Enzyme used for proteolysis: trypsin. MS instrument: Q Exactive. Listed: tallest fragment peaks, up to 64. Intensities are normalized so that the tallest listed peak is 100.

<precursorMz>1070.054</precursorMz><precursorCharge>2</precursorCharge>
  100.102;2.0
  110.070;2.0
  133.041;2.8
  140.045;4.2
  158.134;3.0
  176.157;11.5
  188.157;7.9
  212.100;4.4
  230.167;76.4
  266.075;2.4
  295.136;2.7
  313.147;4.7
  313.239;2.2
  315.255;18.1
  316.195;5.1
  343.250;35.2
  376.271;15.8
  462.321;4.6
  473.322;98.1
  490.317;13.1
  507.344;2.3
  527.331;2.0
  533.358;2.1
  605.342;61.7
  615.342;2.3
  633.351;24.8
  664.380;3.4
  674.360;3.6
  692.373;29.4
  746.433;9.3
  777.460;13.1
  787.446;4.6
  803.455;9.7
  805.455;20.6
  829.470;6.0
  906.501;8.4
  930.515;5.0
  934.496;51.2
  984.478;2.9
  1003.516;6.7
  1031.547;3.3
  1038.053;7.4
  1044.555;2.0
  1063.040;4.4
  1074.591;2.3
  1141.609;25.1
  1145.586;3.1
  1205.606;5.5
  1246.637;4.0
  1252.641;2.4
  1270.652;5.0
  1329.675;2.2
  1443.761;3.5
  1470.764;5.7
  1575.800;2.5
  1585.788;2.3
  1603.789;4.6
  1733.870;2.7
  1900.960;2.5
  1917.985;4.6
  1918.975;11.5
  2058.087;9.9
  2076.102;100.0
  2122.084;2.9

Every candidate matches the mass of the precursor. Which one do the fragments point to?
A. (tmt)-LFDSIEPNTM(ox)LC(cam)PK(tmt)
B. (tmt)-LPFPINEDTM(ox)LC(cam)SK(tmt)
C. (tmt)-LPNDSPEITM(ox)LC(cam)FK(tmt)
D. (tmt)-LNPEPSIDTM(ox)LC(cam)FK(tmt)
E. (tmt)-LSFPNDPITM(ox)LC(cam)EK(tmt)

A, (tmt)-LFDSIEPNTM(ox)LC(cam)PK(tmt).

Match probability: 99%
Fragment matches: 133.041 -> imm. C(cam) | 212.100 -> int PN | 230.167 -> whole tag | 295.136 -> int PNT-H2O | 313.147 -> int PNT | 315.255 -> a1 | 343.250 -> b1 | 376.271 -> y1 | 462.321 -> a2 | 473.322 -> y2 | 490.317 -> b2 | 605.342 -> b3 | 615.342 -> y3-H2O | 633.351 -> y3 | 664.380 -> a4 | 674.360 -> b4-H2O | 692.373 -> b4 | 746.433 -> y4 | 777.460 -> a5 | 787.446 -> b5-H2O | 805.455 -> b5 | 829.470 -> y5-CH4SO | 906.501 -> a6 | 930.515 -> y6-CH4SO | 934.496 -> b6 | 1031.547 -> b7 | 1038.053 -> precursor-CH4SO 2+ | 1044.555 -> y7-CH4SO | 1141.609 -> y8-CH4SO | 1145.586 -> b8 | 1205.606 -> y8 | 1246.637 -> b9 | 1270.652 -> y9-CH4SO | 1329.675 -> b10-CH4SO | 1470.764 -> y11-CH4SO | 1585.788 -> y12-CH4SO